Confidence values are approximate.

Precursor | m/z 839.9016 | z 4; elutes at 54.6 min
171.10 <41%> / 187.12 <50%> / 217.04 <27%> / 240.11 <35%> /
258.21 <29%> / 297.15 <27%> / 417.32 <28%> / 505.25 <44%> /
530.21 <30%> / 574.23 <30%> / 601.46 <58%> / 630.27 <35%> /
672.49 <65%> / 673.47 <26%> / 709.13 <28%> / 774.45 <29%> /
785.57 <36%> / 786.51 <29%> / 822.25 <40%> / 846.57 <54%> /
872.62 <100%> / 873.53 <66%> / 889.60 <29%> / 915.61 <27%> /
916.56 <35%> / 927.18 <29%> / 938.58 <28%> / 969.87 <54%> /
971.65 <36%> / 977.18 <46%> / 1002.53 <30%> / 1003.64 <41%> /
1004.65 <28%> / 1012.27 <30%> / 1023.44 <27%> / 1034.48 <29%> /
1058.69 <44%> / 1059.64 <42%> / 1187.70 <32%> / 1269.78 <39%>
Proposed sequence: GLSASYLEPDRYDEEEEGEESVSLAAIKNR
Est. probability: 0.99
Other possibilities: nothing close
Molecular formula: C142H222N38O56; Intensity explained: 41%; Bonds covered: 11 of 29; Protein match: RNA polymerase-associated protein LEO1 (Leo1, Q5XJE5); Residues: 565-594; Precursor neutral mass: 3355.577 Da; Order not shown by the fragments: G1-L2, A4-Y6, L7-E19, A26-I27, K28-R30
Assigned peaks:
171.10: b(2)
258.21: b(3)
417.32: y(3)
530.21: y(4) or y(10)^2
601.46: y(5)
672.49: y(6)
673.47: y(6)+i
785.57: y(7)
872.62: y(8)
873.53: y(8)+i
927.18: y(24)^3
971.65: y(9)
1058.69: y(10)
1187.70: y(11)

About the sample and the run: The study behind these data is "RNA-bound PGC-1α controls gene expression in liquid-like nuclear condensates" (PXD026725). Sample: Mus musculus. The proteins underwent trypsin digestion. Expect fragment mass errors of up to 0.5 m/z.